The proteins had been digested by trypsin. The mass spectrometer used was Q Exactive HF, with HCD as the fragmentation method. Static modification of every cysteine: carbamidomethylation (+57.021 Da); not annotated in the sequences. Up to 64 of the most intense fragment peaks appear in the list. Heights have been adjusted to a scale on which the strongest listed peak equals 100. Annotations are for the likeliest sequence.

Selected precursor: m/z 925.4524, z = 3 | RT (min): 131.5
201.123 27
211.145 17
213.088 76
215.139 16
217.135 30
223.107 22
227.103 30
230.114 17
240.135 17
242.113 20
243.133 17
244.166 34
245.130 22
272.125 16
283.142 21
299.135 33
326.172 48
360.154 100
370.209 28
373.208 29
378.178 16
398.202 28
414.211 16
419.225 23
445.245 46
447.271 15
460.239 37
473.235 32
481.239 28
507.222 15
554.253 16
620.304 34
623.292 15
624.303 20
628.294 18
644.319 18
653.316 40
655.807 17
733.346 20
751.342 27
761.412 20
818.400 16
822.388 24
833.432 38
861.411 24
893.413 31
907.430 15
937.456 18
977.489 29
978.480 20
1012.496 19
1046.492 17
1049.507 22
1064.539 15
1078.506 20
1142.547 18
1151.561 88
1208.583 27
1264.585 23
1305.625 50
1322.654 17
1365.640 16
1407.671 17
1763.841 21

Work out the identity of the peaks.
y(3) +CAK 378.178
y(4) +E 507.222
y(5) +L 620.304
y(6) +M 751.342
y(7) +A 822.388
y(8) +A 893.413
y(10) +GV 1049.507
y(13) +SGA 1264.585
y(14) +T 1365.640
y(20)²⁺ 1046.492
y(22)²⁺ +PI 1151.561
b(2) +FP 245.130
b(3) +D 360.154
b(4) +I 473.235
b(20)²⁺ 1012.496
y(2)-NH3 201.123
y(6)-H2O 733.346
y(22)-H2O²⁺ 1142.547
b(25)-H2O²⁺ 1305.625
a(2) 217.135
a(4) 445.245
internal-PDI 326.172
internal-PIHV 447.271

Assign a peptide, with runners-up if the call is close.
1. FPDIPIHVHTHDTSGAGVAAMLECAK (0.99)

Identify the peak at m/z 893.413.
The peak at m/z 893.413 belongs to y(8), i.e. the last 8 residues (AAMLECAK), charge 1+.

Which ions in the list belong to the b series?
b2, b3, b4 and b20.

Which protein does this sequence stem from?
Pyruvate carboxylase 1 (pyc-1, O17732, Caenorhabditis elegans), residues 759 to 784.

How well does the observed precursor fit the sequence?
Calculation gives m/z 925.4511, hence an error of +1.4 ppm.